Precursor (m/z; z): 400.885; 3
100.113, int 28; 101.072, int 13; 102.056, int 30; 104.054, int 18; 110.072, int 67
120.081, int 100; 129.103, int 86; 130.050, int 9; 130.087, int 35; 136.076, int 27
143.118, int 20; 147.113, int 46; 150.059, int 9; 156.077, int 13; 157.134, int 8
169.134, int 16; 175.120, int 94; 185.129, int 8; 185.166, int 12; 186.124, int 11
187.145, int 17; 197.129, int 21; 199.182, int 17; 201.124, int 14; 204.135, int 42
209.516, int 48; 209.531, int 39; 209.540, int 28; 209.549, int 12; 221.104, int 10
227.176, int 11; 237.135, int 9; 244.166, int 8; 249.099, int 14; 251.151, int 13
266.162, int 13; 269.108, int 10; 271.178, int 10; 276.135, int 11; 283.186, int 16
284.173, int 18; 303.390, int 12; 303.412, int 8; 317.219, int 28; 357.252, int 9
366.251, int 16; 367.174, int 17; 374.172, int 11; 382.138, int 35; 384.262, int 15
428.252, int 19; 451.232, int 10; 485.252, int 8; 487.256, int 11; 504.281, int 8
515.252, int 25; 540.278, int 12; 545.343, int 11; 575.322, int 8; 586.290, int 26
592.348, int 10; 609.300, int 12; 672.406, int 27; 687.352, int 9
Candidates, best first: {"TQHLEFQIGK": "99%"}
Elemental formula: C54H85N15O16
Calculated monoisotopic mass: 1199.6299 Da
Share of listed intensity explained: 38%
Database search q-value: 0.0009
From protein: Small ribosomal subunit protein uS9m (mRpS9, Q8SXF0)
Residues the ladder does not order: T1-H3, L4-E5, F6-Q7
Ion assignments:
100.113, int 28 = unassigned; 101.072, int 13 = immonium Q; 102.056, int 30 = immonium E; 104.054, int 18 = unassigned; 110.072, int 67 = immonium H
120.081, int 100 = immonium F; 129.103, int 86 = y1-H2O; 130.050, int 9 = unassigned; 130.087, int 35 = y1-NH3; 136.076, int 27 = unassigned
143.118, int 20 = unassigned; 147.113, int 46 = y1; 150.059, int 9 = unassigned; 156.077, int 13 = unassigned; 157.134, int 8 = unassigned
169.134, int 16 = unassigned; 175.120, int 94 = unassigned; 185.129, int 8 = unassigned; 185.166, int 12 = unassigned; 186.124, int 11 = y2-H2O
187.145, int 17 = unassigned; 197.129, int 21 = unassigned; 199.182, int 17 = unassigned; 201.124, int 14 = unassigned; 204.135, int 42 = y2
209.516, int 48 = unassigned; 209.531, int 39 = unassigned; 209.540, int 28 = unassigned; 209.549, int 12 = unassigned; 221.104, int 10 = unassigned
227.176, int 11 = unassigned; 237.135, int 9 = unassigned; 244.166, int 8 = unassigned; 249.099, int 14 = unassigned; 251.151, int 13 = unassigned
266.162, int 13 = unassigned; 269.108, int 10 = unassigned; 271.178, int 10 = unassigned; 276.135, int 11 = unassigned; 283.186, int 16 = unassigned
284.173, int 18 = unassigned; 303.390, int 12 = unassigned; 303.412, int 8 = unassigned; 317.219, int 28 = y3; 357.252, int 9 = unassigned
366.251, int 16 = unassigned; 367.174, int 17 = b3; 374.172, int 11 = unassigned; 382.138, int 35 = unassigned; 384.262, int 15 = unassigned
428.252, int 19 = y4-NH3; 451.232, int 10 = unassigned; 485.252, int 8 = unassigned; 487.256, int 11 = unassigned; 504.281, int 8 = unassigned
515.252, int 25 = unassigned; 540.278, int 12 = unassigned; 545.343, int 11 = unassigned; 575.322, int 8 = y5-NH3; 586.290, int 26 = unassigned
592.348, int 10 = y5; 609.300, int 12 = b5; 672.406, int 27 = unassigned; 687.352, int 9 = unassigned

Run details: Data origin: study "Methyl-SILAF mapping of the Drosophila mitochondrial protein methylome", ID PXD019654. The biological source of the sample is Drosophila melanogaster. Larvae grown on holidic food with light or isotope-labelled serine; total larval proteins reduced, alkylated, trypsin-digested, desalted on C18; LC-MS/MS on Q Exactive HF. enzyme=trypsin. The peptide ions were fragmented by HCD.